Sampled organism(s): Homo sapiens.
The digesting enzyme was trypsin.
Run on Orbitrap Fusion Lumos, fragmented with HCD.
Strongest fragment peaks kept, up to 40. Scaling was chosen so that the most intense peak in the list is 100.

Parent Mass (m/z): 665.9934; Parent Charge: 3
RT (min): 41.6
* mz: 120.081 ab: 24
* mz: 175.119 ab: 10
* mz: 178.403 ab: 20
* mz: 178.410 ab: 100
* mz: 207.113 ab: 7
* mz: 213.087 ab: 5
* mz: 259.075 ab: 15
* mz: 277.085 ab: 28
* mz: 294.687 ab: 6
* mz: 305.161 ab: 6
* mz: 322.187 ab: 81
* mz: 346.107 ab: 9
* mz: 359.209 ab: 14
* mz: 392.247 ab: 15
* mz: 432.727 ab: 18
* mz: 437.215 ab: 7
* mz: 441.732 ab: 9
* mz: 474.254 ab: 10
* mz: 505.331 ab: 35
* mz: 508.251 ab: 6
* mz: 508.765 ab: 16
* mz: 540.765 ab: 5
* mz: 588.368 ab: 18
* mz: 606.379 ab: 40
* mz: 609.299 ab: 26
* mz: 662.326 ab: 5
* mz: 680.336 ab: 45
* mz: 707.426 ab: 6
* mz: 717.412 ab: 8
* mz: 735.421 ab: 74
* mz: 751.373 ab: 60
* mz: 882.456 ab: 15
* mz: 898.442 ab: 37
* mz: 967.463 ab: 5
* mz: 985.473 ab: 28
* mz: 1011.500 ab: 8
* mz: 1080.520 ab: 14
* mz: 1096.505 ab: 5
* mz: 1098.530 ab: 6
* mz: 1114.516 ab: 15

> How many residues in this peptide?
It contains 15 residues.

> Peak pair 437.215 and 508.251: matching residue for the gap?
The residue matching the gap of 71.036 is alanine (A), residue mass 71.037.

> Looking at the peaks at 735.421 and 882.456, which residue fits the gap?
Spacing 147.035 -> methionine (M) with oxidation, residue mass 147.035.

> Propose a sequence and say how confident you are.
(+304.21)-SITEM(+15.99)ESFAATADFR, probability 0.99

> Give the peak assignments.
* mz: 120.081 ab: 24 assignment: F immonium
* mz: 175.119 ab: 10 assignment: y1
* mz: 178.403 ab: 20 assignment: ?
* mz: 178.410 ab: 100 assignment: ?
* mz: 207.113 ab: 7 assignment: ?
* mz: 213.087 ab: 5 assignment: ?
* mz: 259.075 ab: 15 assignment: internal-EM(+15.99)-H2O
* mz: 277.085 ab: 28 assignment: internal-EM(+15.99)
* mz: 294.687 ab: 6 assignment: ?
* mz: 305.161 ab: 6 assignment: y2-NH3
* mz: 322.187 ab: 81 assignment: y2
* mz: 346.107 ab: 9 assignment: ?
* mz: 359.209 ab: 14 assignment: ?
* mz: 392.247 ab: 15 assignment: b1
* mz: 432.727 ab: 18 assignment: ?
* mz: 437.215 ab: 7 assignment: y3
* mz: 441.732 ab: 9 assignment: ?
* mz: 474.254 ab: 10 assignment: ?
* mz: 505.331 ab: 35 assignment: b2
* mz: 508.251 ab: 6 assignment: y4
* mz: 508.765 ab: 16 assignment: ?
* mz: 540.765 ab: 5 assignment: ?
* mz: 588.368 ab: 18 assignment: b3-H2O
* mz: 606.379 ab: 40 assignment: b3
* mz: 609.299 ab: 26 assignment: y5
* mz: 662.326 ab: 5 assignment: y6-H2O
* mz: 680.336 ab: 45 assignment: y6
* mz: 707.426 ab: 6 assignment: a4
* mz: 717.412 ab: 8 assignment: b4-H2O
* mz: 735.421 ab: 74 assignment: b4
* mz: 751.373 ab: 60 assignment: y7
* mz: 882.456 ab: 15 assignment: b5
* mz: 898.442 ab: 37 assignment: y8
* mz: 967.463 ab: 5 assignment: y9-H2O
* mz: 985.473 ab: 28 assignment: y9
* mz: 1011.500 ab: 8 assignment: b6
* mz: 1080.520 ab: 14 assignment: b7-H2O
* mz: 1096.505 ab: 5 assignment: y10-H2O
* mz: 1098.530 ab: 6 assignment: b7
* mz: 1114.516 ab: 15 assignment: y10

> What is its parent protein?
Ras-related protein Ral-A (RALA, P11233), residues 94 to 108.

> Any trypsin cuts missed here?
There are none.